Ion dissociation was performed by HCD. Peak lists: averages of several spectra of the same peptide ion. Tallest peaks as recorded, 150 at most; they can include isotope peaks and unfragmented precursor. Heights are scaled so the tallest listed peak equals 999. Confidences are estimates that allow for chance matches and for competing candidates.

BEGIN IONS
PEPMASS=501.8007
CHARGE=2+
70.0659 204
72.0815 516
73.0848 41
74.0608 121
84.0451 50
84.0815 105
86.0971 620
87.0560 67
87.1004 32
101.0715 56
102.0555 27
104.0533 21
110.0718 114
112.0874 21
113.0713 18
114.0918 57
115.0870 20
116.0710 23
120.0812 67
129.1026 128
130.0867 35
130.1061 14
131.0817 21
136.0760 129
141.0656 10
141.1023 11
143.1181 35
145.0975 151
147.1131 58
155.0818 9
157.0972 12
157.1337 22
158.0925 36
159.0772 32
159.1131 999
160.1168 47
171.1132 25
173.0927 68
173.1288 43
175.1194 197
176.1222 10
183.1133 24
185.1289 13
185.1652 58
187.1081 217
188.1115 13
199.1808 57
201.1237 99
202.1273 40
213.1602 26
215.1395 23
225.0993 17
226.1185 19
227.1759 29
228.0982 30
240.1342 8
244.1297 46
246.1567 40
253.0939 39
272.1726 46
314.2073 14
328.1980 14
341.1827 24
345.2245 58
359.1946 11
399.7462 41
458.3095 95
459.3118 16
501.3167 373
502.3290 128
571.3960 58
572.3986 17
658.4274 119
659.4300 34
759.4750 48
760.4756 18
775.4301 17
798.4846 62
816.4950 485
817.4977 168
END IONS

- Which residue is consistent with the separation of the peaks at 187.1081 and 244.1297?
  Spacing 57.0216 -> glycine (G), residue mass 57.0215.

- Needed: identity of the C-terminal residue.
  Arginine (R)

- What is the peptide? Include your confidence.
  SVGTSLLVAR [0.99]

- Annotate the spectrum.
  72.08 V immonium, 73.08 V immonium isotope, 74.06 T immonium, 86.10 L/I immonium, 87.10 L/I immonium isotope, 112.09 R-NH3 immonium, 129.10 int VG-CO, 130.11 int VG-CO isotope, 131.08 int GT-CO, 141.07 int GT-H2O, 143.12 int VA-CO, 157.10 int VG, 158.09 y1-NH3+, 159.08 int GT, 159.11 a2+, 160.12 a2+ isotope, 171.11 int VA, 173.13 int SL-CO, 175.12 y1+, 176.12 y1+ isotope, 183.11 int SL-H2O, 185.17 int LV-CO, 187.11 b2+, 188.11 b2+ isotope, 199.18 int LL-CO, 201.12 int SL, 213.16 int LV, 226.12 b3-H2O+, 227.18 int LL, 244.13 b3+, 246.16 y2+, 314.21 int SLL, 328.20 y3-NH3+, 345.22 y3+, 359.19 int GTSL, 399.75 y8-H2O++, 458.31 y4+, 459.31 y4+ isotope, 571.40 y5+, 572.40 y5+ isotope, 658.43 y6+, 659.43 y6+ isotope, 759.48 y7+, 760.48 y7+ isotope, 798.48 y8-H2O+, 816.50 y8+, 817.50 y8+ isotope

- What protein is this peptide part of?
  Tyrosine-protein kinase etk (etk, P38134), residues 663 to 672.